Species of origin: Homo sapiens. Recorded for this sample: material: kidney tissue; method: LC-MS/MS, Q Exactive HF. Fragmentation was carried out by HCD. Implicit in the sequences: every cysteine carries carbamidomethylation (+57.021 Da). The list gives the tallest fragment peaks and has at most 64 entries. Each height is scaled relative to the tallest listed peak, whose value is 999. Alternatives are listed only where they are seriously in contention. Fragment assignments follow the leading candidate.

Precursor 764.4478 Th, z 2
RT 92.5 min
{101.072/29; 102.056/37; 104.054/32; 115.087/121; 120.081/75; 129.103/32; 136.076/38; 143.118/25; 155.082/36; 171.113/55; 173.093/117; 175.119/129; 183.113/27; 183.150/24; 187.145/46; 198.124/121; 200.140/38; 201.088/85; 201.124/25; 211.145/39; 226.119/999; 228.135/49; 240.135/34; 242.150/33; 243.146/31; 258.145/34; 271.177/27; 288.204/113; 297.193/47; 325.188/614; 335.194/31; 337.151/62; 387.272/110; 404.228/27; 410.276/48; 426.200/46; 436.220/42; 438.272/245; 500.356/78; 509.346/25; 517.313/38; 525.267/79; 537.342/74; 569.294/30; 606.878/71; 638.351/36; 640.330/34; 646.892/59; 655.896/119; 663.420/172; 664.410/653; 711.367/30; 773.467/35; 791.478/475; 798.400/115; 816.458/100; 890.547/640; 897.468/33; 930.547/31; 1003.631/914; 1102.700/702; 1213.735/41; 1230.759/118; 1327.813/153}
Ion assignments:
175.119: y1 +R
288.204: y2 +L
387.272: y3 +V
500.356: y4 +L
663.420: y5 +Y
791.478: y6 +Q
890.547: y7 +V
1003.631: y8 +L
1102.700: y9 +V
1230.759: y10 +Q
1327.813: y11 +P
664.410: y11 2+
201.088: b2 +AE
426.200: b4 +PQ
525.267: b5 +V
638.351: b6 +L
271.177: y2-NH3
1213.735: y10-NH3
655.896: y11-NH3 2+
173.093: a2
198.124: internal PQ-CO
200.140: internal QV-CO
226.119: internal PQ
228.135: internal QV
325.188: internal PQV
438.272: internal PQVL
537.342: internal PQVLV
101.072: Imm-Q
102.056: Imm-E
136.076: Imm-Y
Top hit: AEPQVLVQYLVLR
Confidence: almost certain, 99%
PTMs: none | Formula: C71H118N18O19 | Monoisotopic mass: 1526.8821 Da | Explained intensity: 82% | Backbone bonds with an ion: 11 of 12 | Source protein: Putative peptidyl-tRNA hydrolase PTRHD1 (PTRHD1, Q6GMV3) | Species: Homo sapiens | Measured neutral mass: 1526.881 Da